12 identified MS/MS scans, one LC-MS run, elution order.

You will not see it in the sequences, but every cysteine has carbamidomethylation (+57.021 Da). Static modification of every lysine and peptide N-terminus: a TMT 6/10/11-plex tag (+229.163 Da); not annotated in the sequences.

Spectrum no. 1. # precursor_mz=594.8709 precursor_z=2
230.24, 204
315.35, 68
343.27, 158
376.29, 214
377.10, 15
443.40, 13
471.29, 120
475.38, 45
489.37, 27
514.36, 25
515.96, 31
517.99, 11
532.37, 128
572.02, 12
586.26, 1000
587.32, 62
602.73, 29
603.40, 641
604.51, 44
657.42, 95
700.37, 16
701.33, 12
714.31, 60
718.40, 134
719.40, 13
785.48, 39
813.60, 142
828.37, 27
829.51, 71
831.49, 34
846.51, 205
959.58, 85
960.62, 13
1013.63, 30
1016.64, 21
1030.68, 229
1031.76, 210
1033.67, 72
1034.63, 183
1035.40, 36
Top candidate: LQDAGVK
Estimated confidence: almost certain, 99%
Modifications: only the fixed ones
Measured neutral mass: 1187.727 Da
Order not shown by the fragments: none
Explained peaks: a1 = 315.35 | b1 = 343.27 | y1 = 376.29 | y1 M+1 = 377.10 | a2 = 443.40 | b2 = 471.29 | y2 = 475.38 | y3-18 = 514.36 | y3 = 532.37 | y4 = 603.40 | y4 M+1 = 604.51 | b4 = 657.42 | b5 = 714.31 | y5 = 718.40 | y5 M+1 = 719.40 | a6 = 785.48 | b6 = 813.60 | y6-18 = 828.37 | y6-17 = 829.51 | y6 = 846.51

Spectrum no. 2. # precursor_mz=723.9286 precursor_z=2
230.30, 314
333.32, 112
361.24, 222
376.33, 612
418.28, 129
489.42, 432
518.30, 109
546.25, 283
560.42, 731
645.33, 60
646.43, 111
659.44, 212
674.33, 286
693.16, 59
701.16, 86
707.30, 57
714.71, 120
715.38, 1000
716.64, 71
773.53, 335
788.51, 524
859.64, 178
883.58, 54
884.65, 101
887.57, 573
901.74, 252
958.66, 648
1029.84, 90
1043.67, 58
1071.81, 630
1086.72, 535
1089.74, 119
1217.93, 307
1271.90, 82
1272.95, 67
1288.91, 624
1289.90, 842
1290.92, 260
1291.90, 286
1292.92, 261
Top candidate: MGQQNVALK
Estimated confidence: almost certain, 99%
Modifications: only the fixed ones
Measured neutral mass: 1445.843 Da
Order not shown by the fragments: none
Explained peaks: a1 = 333.32 | b1 = 361.24 | y1 = 376.33 | b2 = 418.28 | y2 = 489.42 | a3 = 518.30 | b3 = 546.25 | y3 = 560.42 | a4 = 646.43 | y4 = 659.44 | b4 = 674.33 | parent-18^2+ = 715.38 | y5 = 773.53 | b5 = 788.51 | y6-18 = 883.58 | y6-17 = 884.65 | b6 = 887.57 | y6 = 901.74 | b7 = 958.66 | y7 = 1029.84 | a8 = 1043.67 | b8 = 1071.81 | y8 = 1086.72

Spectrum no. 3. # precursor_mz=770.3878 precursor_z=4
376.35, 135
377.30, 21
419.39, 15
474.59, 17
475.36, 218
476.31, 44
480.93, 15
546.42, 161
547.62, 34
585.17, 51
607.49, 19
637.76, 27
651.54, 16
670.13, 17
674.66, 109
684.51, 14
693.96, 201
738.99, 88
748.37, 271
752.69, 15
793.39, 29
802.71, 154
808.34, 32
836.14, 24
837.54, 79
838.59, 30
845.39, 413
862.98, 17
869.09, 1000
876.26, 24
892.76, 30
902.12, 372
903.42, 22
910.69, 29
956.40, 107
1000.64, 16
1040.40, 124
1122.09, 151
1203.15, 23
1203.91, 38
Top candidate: VVEHHEPLMTTSCCPAYYQAVK
Estimated confidence: almost certain, 99%
Modifications: only the fixed ones
Measured neutral mass: 3077.522 Da
Order not shown by the fragments: V1-C13, P15-A16
Explained peaks: y1 = 376.35 | y1 M+1 = 377.30 | y2 = 475.36 | y2 M+1 = 476.31 | y3 = 546.42 | y3 M+1 = 547.62 | y4 = 674.66 | b16^3+ = 693.96 | b17^3+ = 748.37 | b18^3+ = 802.71 | y5 = 837.54 | y5 M+1 = 838.59 | b19^3+ = 845.39 | b20^3+ = 869.09 | b13^2+ = 876.26 | b21^3+ = 902.12 | b14^2+ = 956.40 | y6 = 1000.64 | b16^2+ = 1040.40 | b18^2+ = 1203.15

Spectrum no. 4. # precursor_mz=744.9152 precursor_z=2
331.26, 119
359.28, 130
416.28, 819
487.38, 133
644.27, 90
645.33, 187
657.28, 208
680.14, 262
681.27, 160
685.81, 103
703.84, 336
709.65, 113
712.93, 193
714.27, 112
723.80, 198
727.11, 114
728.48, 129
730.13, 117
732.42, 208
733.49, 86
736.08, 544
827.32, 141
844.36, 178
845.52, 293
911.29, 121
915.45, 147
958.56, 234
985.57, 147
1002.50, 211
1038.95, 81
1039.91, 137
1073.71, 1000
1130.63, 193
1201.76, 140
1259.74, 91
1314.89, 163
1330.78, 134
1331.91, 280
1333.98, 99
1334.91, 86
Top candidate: EQSASIIDQLR
Estimated confidence: almost certain, 99%
Modifications: only the fixed ones
Measured neutral mass: 1487.816 Da
Order not shown by the fragments: none
Explained peaks: a1 = 331.26 | b1 = 359.28 | y3 = 416.28 | b2 = 487.38 | y5 = 644.27 | b4 = 645.33 | b5-18 = 714.27 | b5 = 732.42 | b5 M+1 = 733.49 | parent-18^2+ = 736.08 | y7 = 844.36 | b6 = 845.52 | y8 = 915.45 | b7 = 958.56 | y9-17 = 985.57 | y9 = 1002.50 | b8 = 1073.71 | y10 = 1130.63 | b9 = 1201.76 | b10 = 1314.89

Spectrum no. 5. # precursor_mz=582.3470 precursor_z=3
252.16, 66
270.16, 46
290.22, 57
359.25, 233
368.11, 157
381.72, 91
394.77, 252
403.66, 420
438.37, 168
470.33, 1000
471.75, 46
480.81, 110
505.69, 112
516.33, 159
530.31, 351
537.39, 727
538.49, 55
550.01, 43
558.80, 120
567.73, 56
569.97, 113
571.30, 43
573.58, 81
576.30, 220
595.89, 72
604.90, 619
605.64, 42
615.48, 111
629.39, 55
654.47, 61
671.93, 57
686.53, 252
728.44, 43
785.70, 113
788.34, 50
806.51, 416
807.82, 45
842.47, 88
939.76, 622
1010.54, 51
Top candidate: AHVPTAPGVGLLLDR
Estimated confidence: almost certain, 99%
Modifications: only the fixed ones
Measured neutral mass: 1744.019 Da
Order not shown by the fragments: A1-H2, P4-T5, D14-R15
Explained peaks: y2 = 290.22 | b5^2+ = 368.11 | b6^2+ or y3 = 403.66 | b2 = 438.37 | y9^2+ = 470.33 | b8^2+ = 480.81 | y10^2+ = 505.69 | y4 = 516.33 | b9^2+ = 530.31 | b3 = 537.39 | b3 M+1 = 538.49 | b10-18^2+ = 550.01 | b10^2+ = 558.80 | y12-18^2+ = 595.89 | y12^2+ = 604.90 | b11^2+ = 615.48 | y5 = 629.39 | y13^2+ = 654.47 | b12^2+ = 671.93 | y6 = 686.53 | b13^2+ = 728.44 | y7 = 785.70 | b6 = 806.51 | y8 = 842.47 | y9 = 939.76 | y10 = 1010.54

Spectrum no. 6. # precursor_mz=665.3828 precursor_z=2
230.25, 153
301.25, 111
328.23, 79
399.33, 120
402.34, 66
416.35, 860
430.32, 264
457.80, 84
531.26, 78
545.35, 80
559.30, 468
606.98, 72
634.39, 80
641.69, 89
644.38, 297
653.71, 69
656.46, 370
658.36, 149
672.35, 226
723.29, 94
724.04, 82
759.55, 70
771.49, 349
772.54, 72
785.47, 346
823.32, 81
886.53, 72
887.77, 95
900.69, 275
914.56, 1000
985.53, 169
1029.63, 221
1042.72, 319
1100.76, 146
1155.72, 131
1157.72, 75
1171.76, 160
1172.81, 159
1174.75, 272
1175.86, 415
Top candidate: AEEILEAGLR
Estimated confidence: almost certain, 99%
Modifications: only the fixed ones
Measured neutral mass: 1328.751 Da
Order not shown by the fragments: none
Explained peaks: b1 = 301.25 | y3-17 = 328.23 | y4-17 = 399.33 | a2 = 402.34 | y4 = 416.35 | b2 = 430.32 | a3 = 531.26 | y5 = 545.35 | b3 = 559.30 | a4 = 644.38 | parent-18^2+ = 656.46 | y6 = 658.36 | b4 = 672.35 | y7 = 771.49 | y7 M+1 = 772.54 | b5 = 785.47 | a6 = 886.53 | y8 = 900.69 | b6 = 914.56 | b7 = 985.53 | y9 = 1029.63 | b8 = 1042.72 | b9 = 1155.72

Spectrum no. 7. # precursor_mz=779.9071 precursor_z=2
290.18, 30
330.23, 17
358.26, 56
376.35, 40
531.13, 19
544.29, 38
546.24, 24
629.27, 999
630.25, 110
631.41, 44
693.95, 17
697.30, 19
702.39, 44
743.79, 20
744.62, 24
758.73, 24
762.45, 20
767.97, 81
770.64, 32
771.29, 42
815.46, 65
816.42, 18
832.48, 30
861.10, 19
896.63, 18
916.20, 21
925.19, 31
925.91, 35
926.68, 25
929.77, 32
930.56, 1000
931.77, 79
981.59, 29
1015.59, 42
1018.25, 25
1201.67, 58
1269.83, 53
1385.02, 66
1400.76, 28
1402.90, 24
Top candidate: QWSAIDPLEDR
Estimated confidence: almost certain, 99%
Modifications: only the fixed ones
Measured neutral mass: 1557.800 Da
Order not shown by the fragments: P7-E9, D10-R11
Explained peaks: y2 = 290.18 | a1 = 330.23 | b1 = 358.26 | b2 = 544.29 | y5 = 629.27 | y5 M+1 = 630.25 | b3 = 631.41 | b4 = 702.39 | b5 = 815.46 | b5 M+1 = 816.42 | b6 = 930.56 | y9 = 1015.59 | y10 = 1201.67 | b9 = 1269.83

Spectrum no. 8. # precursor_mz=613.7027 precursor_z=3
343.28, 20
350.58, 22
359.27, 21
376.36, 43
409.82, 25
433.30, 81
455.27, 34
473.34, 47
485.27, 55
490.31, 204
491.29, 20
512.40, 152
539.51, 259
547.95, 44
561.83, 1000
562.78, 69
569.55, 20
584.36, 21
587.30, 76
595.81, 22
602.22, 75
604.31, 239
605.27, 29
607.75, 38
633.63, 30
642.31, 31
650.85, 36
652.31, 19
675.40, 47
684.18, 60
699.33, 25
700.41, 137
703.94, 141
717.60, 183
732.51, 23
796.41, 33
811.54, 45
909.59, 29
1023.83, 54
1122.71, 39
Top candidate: LPVPCLNVLNGGK
Estimated confidence: almost certain, 99%
Modifications: only the fixed ones
Measured neutral mass: 1838.086 Da
Order not shown by the fragments: P2-V3, P4-C5
Explained peaks: b1 = 343.28 | y1 = 376.36 | y2 = 433.30 | y3-17 = 473.34 | y3 = 490.31 | y3 M+1 = 491.29 | b7^2+ = 512.40 | b3 = 539.51 | b8^2+ = 561.83 | y4 = 604.31 | y4 M+1 = 605.27 | y10^2+ = 650.85 | y11^2+ or y5-17 = 700.41 | b11^2+ = 703.94 | y5 = 717.60 | b12^2+ = 732.51 | b5 = 796.41 | b6 = 909.59 | b7 = 1023.83 | b8 = 1122.71

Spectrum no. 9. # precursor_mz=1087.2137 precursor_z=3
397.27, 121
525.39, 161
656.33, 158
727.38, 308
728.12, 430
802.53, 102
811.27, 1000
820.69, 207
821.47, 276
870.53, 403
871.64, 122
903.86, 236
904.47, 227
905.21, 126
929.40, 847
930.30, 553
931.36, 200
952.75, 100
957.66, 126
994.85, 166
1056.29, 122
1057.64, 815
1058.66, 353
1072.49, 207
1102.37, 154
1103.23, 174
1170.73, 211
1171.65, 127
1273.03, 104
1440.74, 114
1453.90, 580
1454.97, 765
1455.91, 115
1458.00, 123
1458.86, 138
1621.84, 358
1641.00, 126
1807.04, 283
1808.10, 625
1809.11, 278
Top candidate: ETPVTLSSNNGQYWPWIQPAETAGDLR
Estimated confidence: highly likely, 90%
Modifications: only the fixed ones
Measured neutral mass: 3258.619 Da
Order not shown by the fragments: E1-V4, T5-L6, S8-N10, G11-Q12, P19-R27
Explained peaks: b4 = 656.33 | y13^2+ = 727.38 | b13^2+ = 811.27 | y14^2+ = 820.69 | b6 = 870.53 | b6 M+1 = 871.64 | b14^2+ = 903.86 | y9 = 929.40 | y9 M+1 = 930.30 | b15^2+ = 952.75 | b7 = 957.66 | y17^2+ = 994.85 | y10 = 1057.64 | y10 M+1 = 1058.66 | b17^2+ = 1102.37 | y11 = 1170.73 | y11 M+1 = 1171.65 | b12-17 = 1440.74 | y13 = 1453.90 | b12 = 1458.00 | b12 M+1 = 1458.86 | b14 = 1807.04

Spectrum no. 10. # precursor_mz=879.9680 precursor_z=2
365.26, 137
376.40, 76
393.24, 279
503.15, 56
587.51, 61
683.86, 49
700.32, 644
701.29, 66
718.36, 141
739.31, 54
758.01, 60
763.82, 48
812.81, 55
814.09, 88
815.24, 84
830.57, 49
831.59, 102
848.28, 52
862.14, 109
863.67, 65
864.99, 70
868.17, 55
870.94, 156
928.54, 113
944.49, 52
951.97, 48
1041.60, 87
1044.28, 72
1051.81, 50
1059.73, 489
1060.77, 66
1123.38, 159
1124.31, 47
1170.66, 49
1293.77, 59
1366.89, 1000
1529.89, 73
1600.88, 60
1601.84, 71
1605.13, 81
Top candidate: YPVEILDFSFSGR
Estimated confidence: almost certain, 99%
Modifications: only the fixed ones
Measured neutral mass: 1757.921 Da
Order not shown by the fragments: P2-V3, F8-S9, F10-R13
Explained peaks: a1 = 365.26 | b1 = 393.24 | y12^2+ = 683.86 | y6 = 700.32 | y6 M+1 = 701.29 | b4 = 718.36 | b5 = 831.59 | parent-18^2+ = 870.94 | y8 = 928.54 | b6 = 944.49 | y9 = 1041.60 | b7 = 1059.73 | b7 M+1 = 1060.77 | y10 = 1170.66 | b9 = 1293.77 | y12 = 1366.89

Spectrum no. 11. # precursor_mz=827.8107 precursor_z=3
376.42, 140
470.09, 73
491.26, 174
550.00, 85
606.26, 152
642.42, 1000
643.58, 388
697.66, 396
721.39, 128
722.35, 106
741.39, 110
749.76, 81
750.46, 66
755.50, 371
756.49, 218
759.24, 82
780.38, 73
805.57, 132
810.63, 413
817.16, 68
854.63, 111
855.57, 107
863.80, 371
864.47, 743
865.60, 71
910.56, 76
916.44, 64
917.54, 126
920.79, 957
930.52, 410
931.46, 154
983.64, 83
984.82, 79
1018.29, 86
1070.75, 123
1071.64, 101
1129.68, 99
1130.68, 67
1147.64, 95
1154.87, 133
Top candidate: DSASLQVPALSISEVLPLTGVR
Estimated confidence: highly likely, 90%
Modifications: only the fixed ones
Measured neutral mass: 2480.410 Da
Order not shown by the fragments: D1-V7, P8-A9, L10-I12, P17-R22
Explained peaks: b9^2+ = 550.00 | y6 = 642.42 | y6 M+1 = 643.58 | b12-18^2+ = 697.66 | b13-18^2+ or b13-17^2+ = 741.39 | b13^2+ = 749.76 | y7 = 755.50 | y7 M+1 = 756.49 | b14-18^2+ = 805.57 | y16-18^2+ = 817.16 | y8 = 854.63 | b15^2+ = 864.47 | b16^2+ = 920.79 | b7 = 930.52 | b7 M+1 = 931.46 | y9 = 983.64 | y10 = 1070.75 | y10 M+1 = 1071.64

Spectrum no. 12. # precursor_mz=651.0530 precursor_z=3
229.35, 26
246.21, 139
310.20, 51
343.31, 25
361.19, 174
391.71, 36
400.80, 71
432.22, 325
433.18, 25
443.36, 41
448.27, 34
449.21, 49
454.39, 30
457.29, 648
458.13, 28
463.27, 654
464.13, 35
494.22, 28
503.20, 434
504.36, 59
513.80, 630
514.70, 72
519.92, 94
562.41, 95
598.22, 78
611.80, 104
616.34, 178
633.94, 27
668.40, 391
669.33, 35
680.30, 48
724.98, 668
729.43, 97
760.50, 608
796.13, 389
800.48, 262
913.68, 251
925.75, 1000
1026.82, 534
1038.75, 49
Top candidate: ASPLSDLLPVLLAADAR
Estimated confidence: almost certain, 99%
Modifications: only the fixed ones
Measured neutral mass: 1950.137 Da
Order not shown by the fragments: A1-S5, A16-R17
Explained peaks: y2 = 246.21 | y3 = 361.19 | y4 = 432.22 | y4 M+1 = 433.18 | y9-18^2+ = 454.39 | a3 = 457.29 | y9^2+ = 463.27 | y5 = 503.20 | y5 M+1 = 504.36 | b8^2+ = 513.80 | y10^2+ = 519.92 | b9^2+ = 562.41 | b10^2+ = 611.80 | y6 = 616.34 | y12^2+ = 633.94 | b11^2+ = 668.40 | b12^2+ = 724.98 | y7 = 729.43 | b13^2+ = 760.50 | b14^2+ = 796.13 | b6 = 800.48 | b7 = 913.68 | y9 = 925.75 | y10 = 1038.75

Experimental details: Species sampled: Paratrimastix pyriformis. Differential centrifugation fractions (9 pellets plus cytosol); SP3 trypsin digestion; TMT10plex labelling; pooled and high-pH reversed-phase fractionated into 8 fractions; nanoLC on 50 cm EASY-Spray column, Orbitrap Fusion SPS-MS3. The sample: material: cells; tmt channels: differential centrifugation subcellular fractions (LOPIT). The sample was digested using trypsin. MS2 spectra: CID, acquired on Orbitrap Fusion. MS2 resolution: low (0.5 m/z tolerance).